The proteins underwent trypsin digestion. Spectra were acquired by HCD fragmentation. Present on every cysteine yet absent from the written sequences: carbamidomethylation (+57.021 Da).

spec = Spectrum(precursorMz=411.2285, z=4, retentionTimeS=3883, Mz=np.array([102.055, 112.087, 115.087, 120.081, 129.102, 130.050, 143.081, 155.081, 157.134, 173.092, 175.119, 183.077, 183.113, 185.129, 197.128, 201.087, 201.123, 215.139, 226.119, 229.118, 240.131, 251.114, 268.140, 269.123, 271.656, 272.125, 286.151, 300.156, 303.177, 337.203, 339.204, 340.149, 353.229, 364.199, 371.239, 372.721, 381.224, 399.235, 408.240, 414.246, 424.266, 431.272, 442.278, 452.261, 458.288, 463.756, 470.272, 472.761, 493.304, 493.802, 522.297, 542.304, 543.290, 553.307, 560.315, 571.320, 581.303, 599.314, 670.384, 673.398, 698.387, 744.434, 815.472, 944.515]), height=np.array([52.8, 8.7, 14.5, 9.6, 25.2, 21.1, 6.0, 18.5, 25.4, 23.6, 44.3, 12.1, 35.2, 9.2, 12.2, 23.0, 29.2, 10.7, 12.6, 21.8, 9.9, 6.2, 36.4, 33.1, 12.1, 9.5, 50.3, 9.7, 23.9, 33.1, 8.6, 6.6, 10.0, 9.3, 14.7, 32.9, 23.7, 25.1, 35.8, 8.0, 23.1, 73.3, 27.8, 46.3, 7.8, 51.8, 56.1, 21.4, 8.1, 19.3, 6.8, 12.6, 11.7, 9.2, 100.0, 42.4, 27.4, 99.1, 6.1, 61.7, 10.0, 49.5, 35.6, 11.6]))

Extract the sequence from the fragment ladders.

The precursor is at m/z 411.2285, its charge is 4+, and its neutral mass is 1640.885 Da.

y ions read from the C-terminal end; the starting point is water plus a proton (19.018):
y1 175.119: +156.101 = R
y2 303.177: +128.058 = Q
y3 431.272: +128.095 = K
y4 560.315: +129.043 = E
y5 673.398: +113.083 = L/I
y6 744.434: +71.036 = A
y7 815.472: +71.038 = A
y8 944.515: +129.043 = E
Remainder from the last y ion to MH+: 697.38 = a gap that this step does not resolve

Start at 1.007 (a proton) and follow the b series from the N-terminus:
b2 286.151: +285.144 = possibly E + R, or V + W
b3 399.235: +113.084 = L/I
b4 470.272: +71.037 = A
b5 599.314: +129.042 = E
b6 698.387: +99.073 = V

Sequence with mass gaps: [285.144]LAEVEAALEKQR. I and L are not distinguished.

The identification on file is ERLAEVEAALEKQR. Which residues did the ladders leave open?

ER accounts for the 285.144 gap (calc. 285.144).
The peptide's calculated mass is 1640.885 Da.

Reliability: 0.99
Fragment matches: 102.055 [a1]; 112.087 [R-NH3 immonium]; 115.087 [int(AA-CO)]; 143.081 [int(AA)]; 157.134 [int(LA-CO)]; 173.092 [int(AE-CO)]; 175.119 [y1]; 183.077 [int(AE-H2O)]; 185.129 [int(LA)]; 201.087 [int(AE)]; 201.123 [int(EV-CO)]; 229.118 [int(EV)]; 268.140 [b2-H2O]; 269.123 [b2-NH3]; 271.656 [y4-H2O²⁺]; 272.125 [int(EAA)]; 286.151 [b2]; 300.156 [int(AEV)]; 303.177 [y2]; 337.203 [y5²⁺]; 371.239 [a3]; 372.721 [y6²⁺]; 381.224 [b3-H2O]; 399.235 [b3]; 408.240 [y7²⁺]; 414.246 [y3-NH3]; 431.272 [y3]; 442.278 [a4]; 452.261 [b4-H2O]; 463.756 [y8-H2O²⁺]; 470.272 [b4]; 472.761 [y8²⁺]; 522.297 [y9²⁺]; 542.304 [y4-H2O]; 543.290 [y4-NH3]; 560.315 [y4]; 571.320 [a5]; 581.303 [b5-H2O]; 599.314 [b5]; 670.384 [a6]; 673.398 [y5]; 698.387 [b6]; 744.434 [y6]; 815.472 [y7]; 944.515 [y8]